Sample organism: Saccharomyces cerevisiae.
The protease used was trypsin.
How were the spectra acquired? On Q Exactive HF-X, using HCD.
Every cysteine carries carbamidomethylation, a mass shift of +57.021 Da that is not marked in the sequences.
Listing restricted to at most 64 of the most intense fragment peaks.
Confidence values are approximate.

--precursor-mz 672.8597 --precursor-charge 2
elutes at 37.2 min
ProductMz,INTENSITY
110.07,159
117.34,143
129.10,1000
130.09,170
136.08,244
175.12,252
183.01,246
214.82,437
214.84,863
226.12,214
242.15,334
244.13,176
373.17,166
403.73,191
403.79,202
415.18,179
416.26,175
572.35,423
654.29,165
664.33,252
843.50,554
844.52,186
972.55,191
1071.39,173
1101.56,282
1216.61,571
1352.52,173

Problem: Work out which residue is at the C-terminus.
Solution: The residue is arginine (R).

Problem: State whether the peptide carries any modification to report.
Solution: No reportable modification.

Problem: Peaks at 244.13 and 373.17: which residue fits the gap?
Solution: Spacing 129.04 -> glutamate (E), residue mass 129.04.

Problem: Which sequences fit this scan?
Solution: KDEEGLTGVGAIR
ID confidence: very high
Lower-ranked matches: none

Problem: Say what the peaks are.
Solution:
1216.61: y12+
843.50: y9+
572.35: y6+
242.15: internal-GAI
175.12: y1+
226.12: b2-H2O+
972.55: y10+
244.13: b2+
416.26: y4+
373.17: b3+

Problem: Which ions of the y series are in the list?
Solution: y1, y4, y6, y9, y10 and y12.

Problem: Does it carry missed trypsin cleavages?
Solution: The sequence shows 1: after K1.

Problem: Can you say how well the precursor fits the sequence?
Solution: Error in ppm: +0.3 (calculated m/z 672.8595).

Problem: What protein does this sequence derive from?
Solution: Transcriptional activator ARO80 (ARO80, Q04052), residues 378 to 390.